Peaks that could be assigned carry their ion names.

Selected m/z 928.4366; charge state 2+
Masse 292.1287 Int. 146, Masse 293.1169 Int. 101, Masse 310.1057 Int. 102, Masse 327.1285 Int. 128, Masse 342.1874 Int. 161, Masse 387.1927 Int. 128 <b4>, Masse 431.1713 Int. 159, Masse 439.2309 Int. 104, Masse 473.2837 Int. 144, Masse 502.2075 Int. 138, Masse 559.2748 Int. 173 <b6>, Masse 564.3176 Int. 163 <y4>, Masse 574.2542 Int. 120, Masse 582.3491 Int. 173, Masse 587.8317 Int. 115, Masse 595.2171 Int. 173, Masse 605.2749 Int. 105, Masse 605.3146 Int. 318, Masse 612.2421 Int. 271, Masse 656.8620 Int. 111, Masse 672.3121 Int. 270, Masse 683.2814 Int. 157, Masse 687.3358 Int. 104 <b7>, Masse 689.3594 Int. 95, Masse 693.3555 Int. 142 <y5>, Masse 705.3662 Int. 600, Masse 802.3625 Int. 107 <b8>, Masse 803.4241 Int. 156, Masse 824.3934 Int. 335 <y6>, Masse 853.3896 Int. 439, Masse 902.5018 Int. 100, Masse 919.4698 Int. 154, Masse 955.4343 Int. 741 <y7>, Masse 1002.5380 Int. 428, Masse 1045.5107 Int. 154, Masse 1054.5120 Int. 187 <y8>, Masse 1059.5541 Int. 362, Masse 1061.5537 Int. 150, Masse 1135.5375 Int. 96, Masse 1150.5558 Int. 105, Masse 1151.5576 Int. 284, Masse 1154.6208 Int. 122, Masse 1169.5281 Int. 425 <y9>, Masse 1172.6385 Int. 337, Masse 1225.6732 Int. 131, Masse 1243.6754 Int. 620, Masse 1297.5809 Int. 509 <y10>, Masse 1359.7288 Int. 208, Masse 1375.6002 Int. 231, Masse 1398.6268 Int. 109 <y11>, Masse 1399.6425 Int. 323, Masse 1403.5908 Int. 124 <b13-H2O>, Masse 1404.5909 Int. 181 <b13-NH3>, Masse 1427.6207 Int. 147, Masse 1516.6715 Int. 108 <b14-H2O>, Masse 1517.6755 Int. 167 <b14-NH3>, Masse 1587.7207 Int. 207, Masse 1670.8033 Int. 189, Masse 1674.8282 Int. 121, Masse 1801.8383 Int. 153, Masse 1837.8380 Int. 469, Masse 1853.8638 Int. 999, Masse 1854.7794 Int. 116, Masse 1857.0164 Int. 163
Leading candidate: GEISATQDVMMEEIFR (very strong, 99%)
Modifications: none | Precursor error: +5.1 ppm | Cleavages seen: 9 of 15 | Measured neutral mass: 1854.859 Da | Order taken from the database: G1-S4, E13-R16

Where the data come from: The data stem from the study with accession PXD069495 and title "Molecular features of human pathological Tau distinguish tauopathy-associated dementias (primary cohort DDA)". Derived from Homo sapiens. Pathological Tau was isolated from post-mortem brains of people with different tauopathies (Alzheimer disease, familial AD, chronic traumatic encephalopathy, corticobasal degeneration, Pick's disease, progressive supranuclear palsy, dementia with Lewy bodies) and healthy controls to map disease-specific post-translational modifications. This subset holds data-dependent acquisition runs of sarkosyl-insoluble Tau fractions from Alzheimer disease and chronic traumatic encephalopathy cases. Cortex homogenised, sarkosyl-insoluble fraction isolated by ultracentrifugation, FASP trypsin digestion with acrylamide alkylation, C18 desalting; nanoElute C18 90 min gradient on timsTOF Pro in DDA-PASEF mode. The sample: material: cerebral cortex; clinical group: chronic traumatic encephalopathy; extract: sarkosyl-insoluble fraction. Protease for the digest: trypsin. Instrument of acquisition: timsTOF Pro.